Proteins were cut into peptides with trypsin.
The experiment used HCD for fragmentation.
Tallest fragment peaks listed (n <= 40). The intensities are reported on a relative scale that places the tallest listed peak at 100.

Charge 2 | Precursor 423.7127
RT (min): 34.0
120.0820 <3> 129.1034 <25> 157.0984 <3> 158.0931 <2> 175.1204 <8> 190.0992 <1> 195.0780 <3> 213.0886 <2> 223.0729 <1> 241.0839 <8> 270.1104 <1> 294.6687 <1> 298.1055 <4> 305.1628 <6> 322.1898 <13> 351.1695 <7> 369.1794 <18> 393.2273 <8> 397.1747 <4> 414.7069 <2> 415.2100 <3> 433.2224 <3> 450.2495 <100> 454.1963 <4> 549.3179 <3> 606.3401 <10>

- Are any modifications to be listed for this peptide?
  Yes. Modification entry: cyclisation to pyroglutamate on the N-terminus.

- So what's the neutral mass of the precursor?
  That works out to 845.411 Da: (m/z − 1.00728) × 2.

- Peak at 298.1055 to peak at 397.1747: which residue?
  Between the peaks lies a gap of 99.0692, matching valine (V), for which the residue mass is 99.0684.

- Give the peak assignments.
  175.1204 = y_1, 322.1898 = y_2, 393.2273 = y_3, 450.2495 = y_4, 549.3179 = y_5, 606.3401 = y_6, 241.0839 = b_2, 298.1055 = b_3, 397.1747 = b_4, 454.1963 = b_5, 158.0931 = y_1-NH3, 305.1628 = y_2-NH3, 433.2224 = y_4-NH3, 223.0729 = b_2-H2O, 213.0886 = a_2, 270.1104 = a_3, 369.1794 = a_4, 414.7069 = precursor-H2O^2, 129.1034 = int GV-CO, 157.0984 = int GV, 120.0820 = imm. F

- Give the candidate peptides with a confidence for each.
  [Gln->pyro-Glu]-QEGVGAFR (confidence 99%)

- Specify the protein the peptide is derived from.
  ETS translocation variant 4 (ETV4, P43268), residues 323 to 330.

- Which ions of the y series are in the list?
  y1, y2, y3, y4, y5 and y6.